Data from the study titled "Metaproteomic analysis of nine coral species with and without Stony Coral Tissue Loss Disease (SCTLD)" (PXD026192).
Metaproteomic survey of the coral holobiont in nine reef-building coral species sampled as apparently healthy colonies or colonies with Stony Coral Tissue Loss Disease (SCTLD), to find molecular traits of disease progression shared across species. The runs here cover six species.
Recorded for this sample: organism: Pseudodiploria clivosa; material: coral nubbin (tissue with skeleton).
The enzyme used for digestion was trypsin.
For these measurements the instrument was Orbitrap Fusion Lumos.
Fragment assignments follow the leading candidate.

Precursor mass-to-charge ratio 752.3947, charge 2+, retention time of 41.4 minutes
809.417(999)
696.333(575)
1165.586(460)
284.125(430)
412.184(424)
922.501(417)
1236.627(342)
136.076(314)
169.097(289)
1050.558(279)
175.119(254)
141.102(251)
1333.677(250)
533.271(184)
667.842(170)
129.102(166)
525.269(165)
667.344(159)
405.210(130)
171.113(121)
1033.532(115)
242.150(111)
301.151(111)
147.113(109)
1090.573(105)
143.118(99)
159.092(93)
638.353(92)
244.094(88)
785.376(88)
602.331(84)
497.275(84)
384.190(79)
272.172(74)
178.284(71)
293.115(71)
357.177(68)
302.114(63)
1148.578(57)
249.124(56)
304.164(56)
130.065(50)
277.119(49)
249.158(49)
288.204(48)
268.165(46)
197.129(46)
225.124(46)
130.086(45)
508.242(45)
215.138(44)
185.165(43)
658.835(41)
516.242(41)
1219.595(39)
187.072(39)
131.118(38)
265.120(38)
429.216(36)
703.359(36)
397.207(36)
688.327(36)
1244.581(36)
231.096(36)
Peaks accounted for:
- 175.119: y1
- 304.164: y2
- 405.210: y3
- 533.271: y4
- 696.333: y5
- 809.417: y6
- 922.501: y7
- 1050.558: y8
- 1165.586: y9
- 1236.627: y10
- 1333.677: y11
- 667.344: y11^2
- 171.113: b2
- 268.165: b3
- 516.242: y4-NH3
- 1033.532: y8-NH3
- 1219.595: y10-NH3
- 658.835: y11-NH3^2
- 143.118: a2
- 141.102: internal AP-CO
- 169.097: internal AP
- 187.072: internal AD
- 231.096: internal TE
- 242.150: internal QI
- 244.094: internal DQ
- 284.125: internal PAD
- 357.177: internal DQI
- 412.184: internal PADQ
- 525.269: internal PADQI
- 638.353: internal PADQIL
- 136.076: Y immonium
- 667.842: y11^2 13C
Peptide call: VAPADQILYQTER (confident)
Chemical formula: C66H106N18O22
Calculated mass: 1502.7729 Da
Precursor mass error: +1.3 ppm
Intensity explained: 78%
Order taken from the database: V1-A2